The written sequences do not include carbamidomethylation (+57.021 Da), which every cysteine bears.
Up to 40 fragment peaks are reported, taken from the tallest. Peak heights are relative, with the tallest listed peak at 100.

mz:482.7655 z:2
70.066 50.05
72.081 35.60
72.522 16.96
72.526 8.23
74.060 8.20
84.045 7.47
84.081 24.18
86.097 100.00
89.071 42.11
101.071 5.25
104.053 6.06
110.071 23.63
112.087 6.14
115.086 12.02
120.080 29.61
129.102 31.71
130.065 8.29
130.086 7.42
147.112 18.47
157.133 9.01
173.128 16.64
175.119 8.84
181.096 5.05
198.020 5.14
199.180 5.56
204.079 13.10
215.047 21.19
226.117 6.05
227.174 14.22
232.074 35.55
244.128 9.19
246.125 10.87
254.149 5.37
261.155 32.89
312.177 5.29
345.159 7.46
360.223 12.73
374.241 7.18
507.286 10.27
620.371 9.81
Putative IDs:
#1 ACILFVNK, probability 0.99
Modifications: only the fixed ones; Precursor mass error: -4.9 ppm; Share of listed intensity explained: 59%; Bond coverage: 6 of 7; Protein match: GTPase Der (der, A0A0K2GJ36); Protein positions: 300-307; Taxon: Nitrospira moscoviensis
Peak labels: 147.112: y1; 261.155: y2; 360.223: y3; 507.286: y4; 254.149: y4^2; 620.371: y5; 232.074: b2; 345.159: b3; 129.102: y1-H2O; 130.086: y1-NH3; 244.128: y2-NH3; 204.079: a2; 199.180: int IL-CO; 227.174: int IL; 374.241: int ILF; 72.081: immonium V; 84.081: immonium K-NH3; 86.097: immonium L/I; 120.080: immonium F

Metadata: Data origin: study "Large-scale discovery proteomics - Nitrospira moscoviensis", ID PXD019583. This one is from Nitrospira moscoviensis. Conditions of this sample: run type: fraction series; strain: M-1; genome: NZ_CP011801.1; material: cells; medium: NOB mineral salts medium with nitrite; setting: membrane bioreactor, steady state; extract: soluble protein fraction, high pH reversed-phase fractionated; fraction: high pH fraction 6. For digestion, trypsin was used. The instrument was Q Exactive.